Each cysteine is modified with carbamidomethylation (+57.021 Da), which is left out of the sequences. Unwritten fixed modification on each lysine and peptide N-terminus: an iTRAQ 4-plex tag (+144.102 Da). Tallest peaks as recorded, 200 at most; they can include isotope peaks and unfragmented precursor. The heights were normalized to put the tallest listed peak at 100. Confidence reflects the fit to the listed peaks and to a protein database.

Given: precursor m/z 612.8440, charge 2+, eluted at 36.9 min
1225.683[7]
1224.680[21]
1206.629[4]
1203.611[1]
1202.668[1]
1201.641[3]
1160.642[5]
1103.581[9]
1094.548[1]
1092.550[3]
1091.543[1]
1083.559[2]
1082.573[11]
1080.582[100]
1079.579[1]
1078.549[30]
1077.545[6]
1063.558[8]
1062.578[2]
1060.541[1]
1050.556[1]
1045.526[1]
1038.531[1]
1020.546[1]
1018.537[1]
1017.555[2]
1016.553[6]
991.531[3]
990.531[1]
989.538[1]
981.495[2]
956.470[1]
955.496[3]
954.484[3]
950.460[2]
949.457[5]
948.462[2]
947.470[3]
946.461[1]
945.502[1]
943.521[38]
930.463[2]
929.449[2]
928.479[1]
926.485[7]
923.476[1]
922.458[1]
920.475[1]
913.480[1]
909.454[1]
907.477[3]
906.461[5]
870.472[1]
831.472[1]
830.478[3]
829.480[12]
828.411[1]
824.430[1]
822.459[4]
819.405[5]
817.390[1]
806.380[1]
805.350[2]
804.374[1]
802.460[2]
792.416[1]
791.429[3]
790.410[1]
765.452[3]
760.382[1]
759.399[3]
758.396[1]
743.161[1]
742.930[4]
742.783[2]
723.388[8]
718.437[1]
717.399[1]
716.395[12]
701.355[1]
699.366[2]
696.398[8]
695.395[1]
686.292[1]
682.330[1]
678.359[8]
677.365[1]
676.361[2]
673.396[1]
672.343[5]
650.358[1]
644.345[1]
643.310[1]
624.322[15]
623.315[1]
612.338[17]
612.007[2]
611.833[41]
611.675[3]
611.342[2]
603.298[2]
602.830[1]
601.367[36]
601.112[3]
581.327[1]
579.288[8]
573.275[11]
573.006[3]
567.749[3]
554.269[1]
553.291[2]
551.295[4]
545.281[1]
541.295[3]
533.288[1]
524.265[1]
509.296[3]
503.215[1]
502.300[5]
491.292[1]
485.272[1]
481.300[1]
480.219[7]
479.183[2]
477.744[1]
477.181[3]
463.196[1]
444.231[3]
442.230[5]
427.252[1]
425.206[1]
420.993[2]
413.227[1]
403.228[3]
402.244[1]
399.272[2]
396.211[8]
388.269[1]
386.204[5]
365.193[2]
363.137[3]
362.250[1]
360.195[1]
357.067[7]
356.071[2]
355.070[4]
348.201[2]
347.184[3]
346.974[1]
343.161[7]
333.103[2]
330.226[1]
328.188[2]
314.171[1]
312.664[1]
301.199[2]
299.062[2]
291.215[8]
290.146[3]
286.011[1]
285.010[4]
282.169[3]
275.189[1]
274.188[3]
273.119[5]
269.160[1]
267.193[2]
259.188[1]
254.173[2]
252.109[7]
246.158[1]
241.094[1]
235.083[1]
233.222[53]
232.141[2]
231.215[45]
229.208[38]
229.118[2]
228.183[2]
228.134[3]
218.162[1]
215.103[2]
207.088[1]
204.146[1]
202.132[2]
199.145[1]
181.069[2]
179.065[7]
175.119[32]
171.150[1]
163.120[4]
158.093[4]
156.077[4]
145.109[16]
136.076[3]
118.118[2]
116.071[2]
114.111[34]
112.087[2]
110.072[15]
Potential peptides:
  HNIDVVIDR | 99%
Formula: C50[13C]3H89N16[15N]O16
Theoretical neutral mass: 1223.6744 Da
Mass error: -0.8 ppm
From protein: UvrABC system protein A (uvrA, Q50968)
Residues: 209-217
Protein's organism: Neisseria gonorrhoeae
Residues whose order the peaks leave open: none
Peaks accounted for: 110.072 [immonium H] | 112.087 [immonium R-NH3] | 114.111 [reporter ion] | 145.109 [intact tag] | 158.093 [y1-NH3] | 175.119 [y1] | 254.173 [a1] | 273.119 [y2-NH3] | 282.169 [b1] | 290.146 [y2] | 312.664 [b4 2+] | 314.171 [int DVV] | 328.188 [int IDV] | 343.161 [int NID] | 386.204 [y3-NH3] | 396.211 [b2] | 403.228 [y3] | 427.252 [int IDVV] | 442.230 [int NIDV] | 481.300 [a3] | 485.272 [y4-NH3] | 502.300 [y4] | 509.296 [b3] | 601.367 [y5] | 624.322 [b4] | 695.395 [a5] | 699.366 [y6-NH3] | 716.395 [y6] | 717.399 [y6 isotope] | 723.388 [b5] | 822.459 [b6] | 829.480 [y7] | 830.478 [y7 isotope] | 943.521 [y8] | 1224.680 [p] | 1225.683 [p isotope]

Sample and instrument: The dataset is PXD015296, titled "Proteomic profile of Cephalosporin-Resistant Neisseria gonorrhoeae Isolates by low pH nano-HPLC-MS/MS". The material is from Neisseria gonorrhoeae. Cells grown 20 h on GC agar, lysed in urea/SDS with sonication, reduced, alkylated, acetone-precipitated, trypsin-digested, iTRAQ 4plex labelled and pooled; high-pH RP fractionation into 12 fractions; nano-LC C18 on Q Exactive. Experimental condition: material: cells; medium: GC agar; time: 20 h growth; extract: whole-cell lysate, tryptic peptides; itraq channels: reference strain ATCC 49226 (114) and three cephalosporin-resistant clinical isolates (115, 116, 117). Protein digestion was performed with trypsin. The mass spectrometer was Q Exactive.